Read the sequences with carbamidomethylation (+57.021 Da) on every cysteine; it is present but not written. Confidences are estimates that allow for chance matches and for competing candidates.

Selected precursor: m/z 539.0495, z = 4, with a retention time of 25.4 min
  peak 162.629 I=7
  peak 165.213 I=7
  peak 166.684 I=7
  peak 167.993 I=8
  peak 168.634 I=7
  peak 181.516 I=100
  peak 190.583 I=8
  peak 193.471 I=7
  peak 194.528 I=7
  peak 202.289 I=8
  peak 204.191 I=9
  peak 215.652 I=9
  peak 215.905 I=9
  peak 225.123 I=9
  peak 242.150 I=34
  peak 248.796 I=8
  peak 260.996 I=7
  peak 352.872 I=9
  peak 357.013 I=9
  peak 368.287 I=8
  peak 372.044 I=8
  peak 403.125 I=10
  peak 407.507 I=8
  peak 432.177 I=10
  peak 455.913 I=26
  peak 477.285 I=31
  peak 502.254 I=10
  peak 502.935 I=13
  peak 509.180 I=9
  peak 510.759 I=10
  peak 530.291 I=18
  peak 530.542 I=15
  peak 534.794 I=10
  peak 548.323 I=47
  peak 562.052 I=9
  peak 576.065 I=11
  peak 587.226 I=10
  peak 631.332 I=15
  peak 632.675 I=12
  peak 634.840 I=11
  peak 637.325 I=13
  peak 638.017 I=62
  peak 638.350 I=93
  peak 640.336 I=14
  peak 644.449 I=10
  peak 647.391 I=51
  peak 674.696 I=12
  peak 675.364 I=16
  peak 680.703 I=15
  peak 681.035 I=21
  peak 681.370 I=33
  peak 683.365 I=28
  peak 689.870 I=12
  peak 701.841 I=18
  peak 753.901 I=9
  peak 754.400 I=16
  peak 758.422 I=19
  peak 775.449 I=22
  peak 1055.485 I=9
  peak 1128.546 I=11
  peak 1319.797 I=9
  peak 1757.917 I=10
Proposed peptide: LQGGLHKLDETSVQVAAMKK
Est. probability: 0.90
Alternative assignments: n/a
Modified residues: none; Calculated mass: 2152.1674 Da; Matched intensity: 49%; Bond coverage: 7 of 19; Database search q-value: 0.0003; Protein match: Dynein-1-beta heavy chain, flagellar inner arm I1 complex (DHC10, Q9MBF8); Position in protein: 3092-3111; Order not fixed by the main ion series: G3-S12, A17-K20
Peaks accounted for: 225.12: b2-NH3, 242.15: b2, 477.29: y4, 502.94: b14^3, 534.79: parent-NH3^4, 548.32: y5, 631.33: b12-H2O^2, 638.02: y18^3, 638.35: y18^3 iso1, 640.34: b12^2, 647.39: y6, 680.70: y19^3, 681.04: y19^3 iso1, 681.37: y19^3 iso2, 689.87: b13^2, 753.90: b14^2, 754.40: b14^2 iso1, 758.42: y7-NH3, 775.45: y7

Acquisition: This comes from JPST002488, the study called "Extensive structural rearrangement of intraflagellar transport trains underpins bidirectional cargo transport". The sample is from Chlamydomonas reinhardtii. Sample conditions: strain: CC-4422 (dhc1b-3, mt+); genotype: dhc1b-3 temperature-sensitive dynein-2 heavy chain mutant; material: cilia; treatment: 34 °C for 10 hours, in situ DSSO cross-linking; medium: Tris-acetate-phosphate (TAP); extract: DSSO cross-linked peptides, size exclusion chromatography fraction; fraction: SEC C4. Cleavage enzyme: trypsin. Note that the instrument was Orbitrap Eclipse.